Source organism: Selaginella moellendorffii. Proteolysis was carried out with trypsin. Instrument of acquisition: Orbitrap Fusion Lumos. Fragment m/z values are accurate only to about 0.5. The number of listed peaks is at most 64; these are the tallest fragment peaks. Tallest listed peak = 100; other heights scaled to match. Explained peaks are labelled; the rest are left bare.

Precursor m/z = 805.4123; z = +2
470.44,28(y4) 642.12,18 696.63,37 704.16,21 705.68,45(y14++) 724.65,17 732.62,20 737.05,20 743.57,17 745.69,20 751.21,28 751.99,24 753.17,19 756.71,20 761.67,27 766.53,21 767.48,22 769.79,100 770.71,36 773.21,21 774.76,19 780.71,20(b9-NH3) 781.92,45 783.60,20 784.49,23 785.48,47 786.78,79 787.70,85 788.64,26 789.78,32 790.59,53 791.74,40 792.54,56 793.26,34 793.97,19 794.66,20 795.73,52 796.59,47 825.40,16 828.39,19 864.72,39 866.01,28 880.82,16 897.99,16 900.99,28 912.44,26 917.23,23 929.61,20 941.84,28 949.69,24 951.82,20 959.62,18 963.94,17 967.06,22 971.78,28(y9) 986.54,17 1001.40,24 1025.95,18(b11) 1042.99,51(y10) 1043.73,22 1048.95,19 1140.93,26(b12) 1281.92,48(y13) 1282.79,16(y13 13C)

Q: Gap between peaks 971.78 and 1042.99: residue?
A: The residue mass of alanine (A) is 71.04, which matches the gap of 71.21.

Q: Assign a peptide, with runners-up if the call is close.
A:
  SIQPAAAASDIDPPTR	highly likely

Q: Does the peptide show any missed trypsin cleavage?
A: It has none.